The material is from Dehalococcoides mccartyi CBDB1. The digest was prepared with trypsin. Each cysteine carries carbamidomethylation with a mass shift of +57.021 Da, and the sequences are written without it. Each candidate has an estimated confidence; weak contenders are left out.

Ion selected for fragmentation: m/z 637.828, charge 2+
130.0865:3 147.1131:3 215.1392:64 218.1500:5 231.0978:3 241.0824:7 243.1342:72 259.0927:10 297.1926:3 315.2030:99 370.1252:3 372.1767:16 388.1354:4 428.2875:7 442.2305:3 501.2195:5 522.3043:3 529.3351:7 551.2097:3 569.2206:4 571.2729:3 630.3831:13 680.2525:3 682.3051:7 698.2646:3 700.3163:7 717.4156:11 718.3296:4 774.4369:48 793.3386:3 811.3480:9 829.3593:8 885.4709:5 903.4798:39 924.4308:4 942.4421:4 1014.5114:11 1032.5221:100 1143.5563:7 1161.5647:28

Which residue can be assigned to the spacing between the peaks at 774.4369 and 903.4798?
That is a gap of 129.0429, so it matches glutamate (E) (residue mass 129.0426).

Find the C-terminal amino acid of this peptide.
Lysine (K).

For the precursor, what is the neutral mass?
1273.641 Da, which is the difference m/z − 1.00728 multiplied by 2.

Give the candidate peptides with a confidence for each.
IEEEGSTTIPAK
Assignment confidence: 99%
Other possibilities: none close

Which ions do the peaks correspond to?
130.0865	y1-NH3
147.1131	y1
215.1392	a2
218.1500	y2
231.0978	EE-CO internal
241.0824	EE-H2O internal
243.1342	b2
259.0927	EE internal
297.1926	y3-H2O
315.2030	y3
370.1252	EEE-H2O internal
372.1767	b3
388.1354	EEE internal
428.2875	y4
501.2195	b4
529.3351	y5
630.3831	y6
717.4156	y7
774.4369	y8
829.3593	b8-H2O
885.4709	y9-H2O
903.4798	y9
942.4421	b9-H2O
1014.5114	y10-H2O
1032.5221	y10
1143.5563	y11-H2O
1161.5647	y11

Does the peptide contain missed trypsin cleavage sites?
None.

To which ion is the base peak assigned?
m/z 1032.5221, ion y10, the last 10 residues (EEGSTTIPAK), charge 1+.

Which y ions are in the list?
y1, y2, y3, y4, y5, y6, y7, y8, y9, y10 and y11.